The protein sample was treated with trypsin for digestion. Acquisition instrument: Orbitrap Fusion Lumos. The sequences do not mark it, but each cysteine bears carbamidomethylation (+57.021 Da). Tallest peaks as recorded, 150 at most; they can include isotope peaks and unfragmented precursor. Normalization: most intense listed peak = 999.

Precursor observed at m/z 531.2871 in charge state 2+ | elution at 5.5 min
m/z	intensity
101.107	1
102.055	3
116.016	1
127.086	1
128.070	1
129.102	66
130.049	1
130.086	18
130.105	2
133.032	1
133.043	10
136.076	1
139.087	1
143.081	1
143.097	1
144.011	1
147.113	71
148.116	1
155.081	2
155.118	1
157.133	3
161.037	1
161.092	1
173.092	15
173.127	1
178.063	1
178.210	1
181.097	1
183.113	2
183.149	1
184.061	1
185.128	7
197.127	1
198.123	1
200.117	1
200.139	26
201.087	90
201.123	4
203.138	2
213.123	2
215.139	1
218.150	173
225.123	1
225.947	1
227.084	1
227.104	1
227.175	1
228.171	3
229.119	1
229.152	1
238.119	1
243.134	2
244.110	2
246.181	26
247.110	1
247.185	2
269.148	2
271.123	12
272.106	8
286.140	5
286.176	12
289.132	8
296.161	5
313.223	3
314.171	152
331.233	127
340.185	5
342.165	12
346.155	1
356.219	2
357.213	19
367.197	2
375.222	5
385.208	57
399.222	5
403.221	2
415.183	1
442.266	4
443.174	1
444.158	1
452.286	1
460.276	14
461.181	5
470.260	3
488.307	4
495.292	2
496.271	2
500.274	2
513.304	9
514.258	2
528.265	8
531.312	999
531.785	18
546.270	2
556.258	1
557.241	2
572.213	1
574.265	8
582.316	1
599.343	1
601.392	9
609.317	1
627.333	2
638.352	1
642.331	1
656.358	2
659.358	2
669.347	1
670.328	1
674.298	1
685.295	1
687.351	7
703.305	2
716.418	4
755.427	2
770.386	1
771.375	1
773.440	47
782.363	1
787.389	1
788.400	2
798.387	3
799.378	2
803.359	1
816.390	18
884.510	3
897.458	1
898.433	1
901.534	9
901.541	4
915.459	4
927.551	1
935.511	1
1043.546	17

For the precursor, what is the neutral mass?
The value is 1060.560 Da, the product of (m/z − 1.00728) and 2.

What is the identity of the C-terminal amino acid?
It is lysine (K).

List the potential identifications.
CKGDLLEVK 99%

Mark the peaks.
147.113 y(1) | 246.181 y(2) | 375.222 y(3) | 488.307 y(4) | 601.392 y(5) | 716.418 y(6) | 773.440 y(7) | 901.534 y(8) | 289.132 b(2) | 346.155 b(3) | 461.181 b(4) | 574.265 b(5) | 687.351 b(6) | 816.390 b(7) | 915.459 b(8) | 129.102 y(1)-H2O | 130.086 y(1)-NH3 | 228.171 y(2)-H2O | 229.152 y(2)-NH3 | 357.213 y(3)-H2O | 755.427 y(7)-H2O | 884.510 y(8)-NH3 | 442.266 y(8)-H2O^2 | 271.123 b(2)-H2O | 272.106 b(2)-NH3 | 443.174 b(4)-H2O | 444.158 b(4)-NH3 | 556.258 b(5)-H2O | 557.241 b(5)-NH3 | 670.328 b(6)-NH3 | 798.387 b(7)-H2O | 898.433 b(8)-NH3 | 133.043 a(1) | 546.270 a(5) | 659.358 a(6) | 788.400 a(7) | 286.140 int GDL | 356.219 int LLE | 399.222 int GDLL | 101.107 K immonium | 102.055 E immonium | 130.105 y(1)-H2O 13C | 148.116 y(1) 13C | 247.185 y(2) 13C

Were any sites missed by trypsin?
1 altogether: after K2.

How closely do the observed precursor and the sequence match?
+0.9 ppm, based on a calculated m/z of 531.2866.

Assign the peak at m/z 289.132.
The ion observed at m/z 289.132 is b(2). It represents the first 2 residues (CK), charge 1+.

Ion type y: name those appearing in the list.
y1, y2, y3, y4, y5, y6, y7 and y8.